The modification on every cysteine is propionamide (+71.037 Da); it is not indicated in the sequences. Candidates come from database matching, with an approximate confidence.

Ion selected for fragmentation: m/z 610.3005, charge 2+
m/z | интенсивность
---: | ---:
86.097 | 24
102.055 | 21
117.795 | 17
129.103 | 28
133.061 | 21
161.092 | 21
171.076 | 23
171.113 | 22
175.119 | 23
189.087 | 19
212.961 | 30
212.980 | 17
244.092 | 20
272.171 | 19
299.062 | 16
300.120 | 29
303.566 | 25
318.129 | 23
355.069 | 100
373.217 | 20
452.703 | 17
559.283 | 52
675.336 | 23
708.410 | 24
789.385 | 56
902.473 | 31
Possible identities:
1. TSELNTQAAER [confident, 99%]
Molecular formula: C48H82N16O21
Monoisotopic mass: 1218.5840 Da
Matched intensity: 41%
Cleavages seen: 5 of 10
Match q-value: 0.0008
Protein: Solute carrier family 22 member 1 (SLC22A1, A7MBE0)
Residues: 543-553
Cleavage: one end was not made by the enzyme
Stretches of unproven order: T1-S2, T6-E10
Annotation: 86.097 (imm L/I) | 102.055 (imm E) | 161.092 (a(2)) | 171.076 (b(2)-H2O) | 175.119 (y(1)) | 189.087 (b(2)) | 300.120 (b(3)-H2O) | 318.129 (b(3)) | 675.336 (y(6)) | 789.385 (y(7)) | 902.473 (y(8))

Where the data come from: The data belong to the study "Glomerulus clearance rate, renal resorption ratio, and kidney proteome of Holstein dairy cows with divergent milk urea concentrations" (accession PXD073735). The sample was prepared from Bos taurus. Recorded for this sample: strain: German Holstein; material: kidney cortex and medulla; medium: total mixed ration, 15% crude protein. The peptides come from proteins digested with trypsin. Data were collected on Q Exactive HF.